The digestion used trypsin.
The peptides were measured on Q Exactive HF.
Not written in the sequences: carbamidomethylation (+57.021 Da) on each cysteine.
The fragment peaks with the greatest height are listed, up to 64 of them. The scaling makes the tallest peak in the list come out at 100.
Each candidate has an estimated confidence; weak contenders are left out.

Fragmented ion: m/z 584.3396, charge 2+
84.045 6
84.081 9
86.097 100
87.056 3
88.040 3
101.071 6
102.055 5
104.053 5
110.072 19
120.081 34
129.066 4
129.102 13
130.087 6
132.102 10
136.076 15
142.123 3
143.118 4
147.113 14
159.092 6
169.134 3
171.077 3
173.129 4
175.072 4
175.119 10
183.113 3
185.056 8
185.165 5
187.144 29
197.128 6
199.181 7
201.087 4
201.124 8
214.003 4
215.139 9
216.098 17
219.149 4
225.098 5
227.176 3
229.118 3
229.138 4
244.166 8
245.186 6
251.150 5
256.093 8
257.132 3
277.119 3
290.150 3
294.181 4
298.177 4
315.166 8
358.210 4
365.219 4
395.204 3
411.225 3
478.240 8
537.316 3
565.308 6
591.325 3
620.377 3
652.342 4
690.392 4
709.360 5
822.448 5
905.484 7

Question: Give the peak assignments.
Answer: 132.102 y1 | 245.186 y2 | 216.098 b2 | 315.166 b3 | 565.308 b5 | 652.342 b6 | 709.360 b7 | 822.448 b8 | 227.176 y2-H2O | 411.225 b4-NH3 | 905.484 b9-H2O | 537.316 a5 | 395.204 int IHSG | 86.097 imm(L/I) | 87.056 imm(N) | 110.072 imm(H)

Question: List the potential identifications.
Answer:
* TNVIHSGLTLL: 99%

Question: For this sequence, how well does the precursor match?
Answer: A theoretical m/z of 584.3402 puts the error at -1.1 ppm.